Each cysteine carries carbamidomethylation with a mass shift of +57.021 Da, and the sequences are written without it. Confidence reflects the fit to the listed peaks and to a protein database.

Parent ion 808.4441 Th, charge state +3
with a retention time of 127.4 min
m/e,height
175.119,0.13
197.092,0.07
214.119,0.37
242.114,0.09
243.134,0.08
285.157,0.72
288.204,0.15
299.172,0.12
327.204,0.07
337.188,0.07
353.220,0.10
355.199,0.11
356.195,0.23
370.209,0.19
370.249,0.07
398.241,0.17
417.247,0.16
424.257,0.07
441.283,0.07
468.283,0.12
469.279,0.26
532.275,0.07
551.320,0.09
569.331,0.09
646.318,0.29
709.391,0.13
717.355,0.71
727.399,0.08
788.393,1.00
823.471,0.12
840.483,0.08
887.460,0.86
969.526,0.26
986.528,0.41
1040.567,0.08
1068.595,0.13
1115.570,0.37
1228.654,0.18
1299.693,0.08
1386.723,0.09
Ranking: {"VNAIAPGSILTSALEVVAANDELR": "very strong"}
PTMs: none | Elemental formula: C105H179N29O36 | Precursor error: +1.5 ppm | Share of listed intensity explained: 88% | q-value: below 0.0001 | Protein: Uncharacterized oxidoreductase Rv0927c (Rv0927c, P9WGQ5) | Position in protein: 184-207 | Organism: Mycobacterium tuberculosis | Measured neutral mass: 2422.310 Da | Residues whose order the peaks leave open: V1-N2, P6-I9, L10-T11
Marked peaks: y(7) at 788.393; y(8) at 887.460; b(3) at 285.157; y(6) at 717.355; y(9) at 986.528; b(2) at 214.119; y(10) at 1115.570; y(5) at 646.318; b(5) at 469.279; internal VAAN at 356.195; internal NAIA at 370.209; y(11) at 1228.654; b(4) at 398.241; y(3) at 417.247; y(2) at 288.204; y(1) at 175.119; internal NAI at 299.172; internal PGSIL at 468.283; b(9) at 823.471; internal PGSI at 355.199; internal AIAP at 353.220; internal PGS at 242.114; y(13) at 1386.723; internal PGSILT at 569.331; y(12) at 1299.693; internal LE at 243.134; a(4) at 370.249; a(5) at 441.283; b(2)-NH3 at 197.092; y(4) at 532.275

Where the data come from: The sample derives from Mycobacterium tuberculosis H37Rv. Proteins were digested with trypsin. The mass spectrometer was Orbitrap Eclipse.